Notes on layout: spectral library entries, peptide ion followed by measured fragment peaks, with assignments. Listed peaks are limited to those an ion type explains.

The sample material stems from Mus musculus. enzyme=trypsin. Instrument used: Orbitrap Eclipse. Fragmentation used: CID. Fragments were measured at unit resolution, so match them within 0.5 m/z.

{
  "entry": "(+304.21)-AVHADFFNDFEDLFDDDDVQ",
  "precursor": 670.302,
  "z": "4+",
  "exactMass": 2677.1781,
  "msms": [[546.89,61,"b(7)^2+"],[603.91,92,"b(8)^2+"],[661.29,123,"b(9)^2+"],[706.26,147,"y(6)"],[734.91,200,"b(10)^2+"],[799.49,171,"b(11)^2+"],[836.28,97,"y(7)-17"],[853.38,334,"y(7)"],[854.35,175,"y(7) isotope"],[857.24,999,"b(12)^2+"],[913.43,271,"b(13)^2+"],[966.42,38,"y(8)"],[967.52,25,"y(8) isotope"],[987.36,128,"b(14)^2+"],[1217.19,214,"b(18)^2+"]]
}
Estimated confidence: 99%